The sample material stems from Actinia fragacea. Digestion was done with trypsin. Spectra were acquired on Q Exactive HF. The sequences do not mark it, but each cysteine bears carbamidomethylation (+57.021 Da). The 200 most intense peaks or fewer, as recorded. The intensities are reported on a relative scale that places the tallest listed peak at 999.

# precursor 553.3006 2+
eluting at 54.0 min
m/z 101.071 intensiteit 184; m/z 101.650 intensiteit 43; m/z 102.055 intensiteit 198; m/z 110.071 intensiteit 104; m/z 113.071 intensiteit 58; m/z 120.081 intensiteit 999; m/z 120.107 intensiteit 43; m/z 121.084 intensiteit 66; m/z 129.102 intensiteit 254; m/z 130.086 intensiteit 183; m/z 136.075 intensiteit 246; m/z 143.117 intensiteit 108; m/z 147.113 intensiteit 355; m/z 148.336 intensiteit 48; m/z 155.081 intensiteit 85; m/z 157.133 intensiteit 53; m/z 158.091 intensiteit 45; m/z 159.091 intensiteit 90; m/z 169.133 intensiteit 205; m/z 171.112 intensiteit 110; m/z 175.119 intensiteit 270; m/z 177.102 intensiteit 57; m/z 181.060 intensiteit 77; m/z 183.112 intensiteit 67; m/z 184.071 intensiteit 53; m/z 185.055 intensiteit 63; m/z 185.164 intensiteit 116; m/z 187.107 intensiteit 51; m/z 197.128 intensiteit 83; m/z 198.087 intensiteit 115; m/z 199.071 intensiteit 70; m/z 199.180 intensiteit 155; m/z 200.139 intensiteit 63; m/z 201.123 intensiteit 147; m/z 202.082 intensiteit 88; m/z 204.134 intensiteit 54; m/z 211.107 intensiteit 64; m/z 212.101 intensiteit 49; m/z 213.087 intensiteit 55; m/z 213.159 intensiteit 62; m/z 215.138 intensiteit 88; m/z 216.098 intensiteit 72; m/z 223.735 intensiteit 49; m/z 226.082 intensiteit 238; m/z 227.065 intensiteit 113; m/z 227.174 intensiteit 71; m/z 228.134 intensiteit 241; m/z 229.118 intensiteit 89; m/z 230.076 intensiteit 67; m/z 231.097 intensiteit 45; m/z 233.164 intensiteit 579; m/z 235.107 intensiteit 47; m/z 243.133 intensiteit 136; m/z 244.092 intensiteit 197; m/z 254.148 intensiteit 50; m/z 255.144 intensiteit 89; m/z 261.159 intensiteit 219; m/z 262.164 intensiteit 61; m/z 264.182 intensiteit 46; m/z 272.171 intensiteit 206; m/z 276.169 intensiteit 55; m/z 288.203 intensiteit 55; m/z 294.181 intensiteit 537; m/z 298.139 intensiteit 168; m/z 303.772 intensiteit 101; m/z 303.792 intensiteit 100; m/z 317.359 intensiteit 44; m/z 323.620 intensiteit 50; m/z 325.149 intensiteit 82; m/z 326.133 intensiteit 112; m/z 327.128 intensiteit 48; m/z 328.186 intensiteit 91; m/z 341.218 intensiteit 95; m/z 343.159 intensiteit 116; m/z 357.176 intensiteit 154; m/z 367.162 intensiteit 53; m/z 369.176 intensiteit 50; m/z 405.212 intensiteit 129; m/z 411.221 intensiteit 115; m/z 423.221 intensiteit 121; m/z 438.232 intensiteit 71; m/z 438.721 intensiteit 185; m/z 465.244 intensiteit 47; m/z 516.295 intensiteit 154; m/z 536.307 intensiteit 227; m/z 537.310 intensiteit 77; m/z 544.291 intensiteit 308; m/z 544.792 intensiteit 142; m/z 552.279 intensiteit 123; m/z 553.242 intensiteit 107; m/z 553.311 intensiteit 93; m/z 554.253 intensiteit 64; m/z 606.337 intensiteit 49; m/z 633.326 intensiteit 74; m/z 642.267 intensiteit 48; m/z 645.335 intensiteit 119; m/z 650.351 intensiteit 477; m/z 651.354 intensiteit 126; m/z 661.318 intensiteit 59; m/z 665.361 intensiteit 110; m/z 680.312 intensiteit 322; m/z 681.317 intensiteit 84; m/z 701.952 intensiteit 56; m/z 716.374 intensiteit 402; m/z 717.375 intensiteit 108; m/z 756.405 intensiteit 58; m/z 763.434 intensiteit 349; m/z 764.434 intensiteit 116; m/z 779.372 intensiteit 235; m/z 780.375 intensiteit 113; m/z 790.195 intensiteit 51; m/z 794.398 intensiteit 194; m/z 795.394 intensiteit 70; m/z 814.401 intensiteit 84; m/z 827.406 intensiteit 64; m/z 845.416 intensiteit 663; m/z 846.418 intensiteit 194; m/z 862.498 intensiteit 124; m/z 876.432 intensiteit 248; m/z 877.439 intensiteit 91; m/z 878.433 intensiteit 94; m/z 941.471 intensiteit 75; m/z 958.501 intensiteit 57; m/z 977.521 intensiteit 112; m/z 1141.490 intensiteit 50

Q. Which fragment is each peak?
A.
101.071: a1
102.055: imm. E
120.081: imm. F
121.084: imm. F isotope
129.102: y1-H2O
130.086: y1-NH3
147.113: y1
216.098: a2
226.082: b2-H2O
227.065: b2-NH3
244.092: b2
276.169: y2-H2O
294.181: y2
325.149: b3-H2O
326.133: b3-NH3
328.186: DVI internal
341.218: INL internal
343.159: b3
357.176: NLE internal
405.212: y3-H2O
423.221: y3
438.232: b4-H2O
536.307: y4
537.310: y4 isotope
544.291: precursor-H2O++
544.792: precursor-H2O++ isotope
633.326: y5-NH3
650.351: y5
651.354: y5 isotope
665.361: b6-H2O
763.434: y6
764.434: y6 isotope
794.398: b7-H2O
862.498: y7
941.471: b8-H2O
977.521: y8

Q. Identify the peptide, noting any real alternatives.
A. QDVINLEFK
Chance of being right: 99%

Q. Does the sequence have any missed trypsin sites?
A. Missed cleavages: none.

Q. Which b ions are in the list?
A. b2 and b3.

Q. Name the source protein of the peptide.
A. ABC transporter G family member 28-like (LOC116307862, A0A6P8J271, Actinia tenebrosa), residues 289 to 297.